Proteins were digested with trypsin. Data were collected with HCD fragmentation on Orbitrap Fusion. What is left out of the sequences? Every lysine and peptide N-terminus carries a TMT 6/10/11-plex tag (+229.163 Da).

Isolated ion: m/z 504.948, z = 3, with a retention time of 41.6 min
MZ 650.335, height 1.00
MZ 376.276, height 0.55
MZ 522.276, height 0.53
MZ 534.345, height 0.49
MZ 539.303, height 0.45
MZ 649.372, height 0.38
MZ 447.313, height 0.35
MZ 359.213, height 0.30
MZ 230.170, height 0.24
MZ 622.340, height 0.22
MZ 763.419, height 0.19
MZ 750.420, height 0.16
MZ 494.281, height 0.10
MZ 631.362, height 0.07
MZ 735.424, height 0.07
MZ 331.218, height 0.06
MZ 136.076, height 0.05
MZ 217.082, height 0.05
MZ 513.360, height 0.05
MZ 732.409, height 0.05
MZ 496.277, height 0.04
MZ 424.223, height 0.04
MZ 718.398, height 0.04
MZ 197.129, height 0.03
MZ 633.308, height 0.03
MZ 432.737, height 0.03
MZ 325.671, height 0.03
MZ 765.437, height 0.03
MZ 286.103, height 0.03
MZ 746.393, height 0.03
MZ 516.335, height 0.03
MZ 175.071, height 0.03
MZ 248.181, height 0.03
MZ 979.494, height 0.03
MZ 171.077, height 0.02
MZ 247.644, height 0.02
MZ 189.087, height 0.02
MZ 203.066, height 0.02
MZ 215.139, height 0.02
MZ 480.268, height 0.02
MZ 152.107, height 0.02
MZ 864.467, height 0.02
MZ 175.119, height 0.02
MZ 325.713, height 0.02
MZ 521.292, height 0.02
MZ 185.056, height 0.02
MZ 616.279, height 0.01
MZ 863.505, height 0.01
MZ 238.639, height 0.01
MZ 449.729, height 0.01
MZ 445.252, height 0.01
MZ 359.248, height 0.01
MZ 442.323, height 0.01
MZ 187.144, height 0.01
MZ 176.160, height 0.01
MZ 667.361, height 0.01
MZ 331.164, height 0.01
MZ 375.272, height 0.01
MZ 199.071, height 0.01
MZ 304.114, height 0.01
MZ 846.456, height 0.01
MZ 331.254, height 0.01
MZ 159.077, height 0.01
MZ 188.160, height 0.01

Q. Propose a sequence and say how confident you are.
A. EYQLTDSAK (99%)

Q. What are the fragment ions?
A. 650.335: b3, 376.276: y1, 522.276: b2, 534.345: y3, 649.372: y4, 447.313: y2, 359.213: b1, 230.170: tag ion, 622.340: a3, 763.419: b4, 750.420: y5, 494.281: a2, 631.362: y4-H2O, 735.424: a4, 331.218: a1, 136.076: immonium Y, 217.082: int TD, 732.409: y5-H2O, 197.129: int LT-H2O, 633.308: b3-NH3, 286.103: int TDS-H2O, 746.393: b4-NH3, 516.335: y3-H2O, 175.071: int DS-CO, 979.494: b6, 189.087: int TD-CO, 203.066: int DS, 215.139: int LT, 864.467: b5, 185.056: int DS-H2O, 863.505: y6, 359.248: y1-NH3, 187.144: int LT-CO, 199.071: int TD-H2O, 304.114: int TDS, 846.456: b5-H2O, 159.077: int SA

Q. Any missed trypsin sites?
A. None present.

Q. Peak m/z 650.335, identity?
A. m/z 650.335 represents b3, namely the first 3 residues (EYQ), charge 1+.

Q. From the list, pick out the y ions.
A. y1, y2, y3, y4, y5 and y6.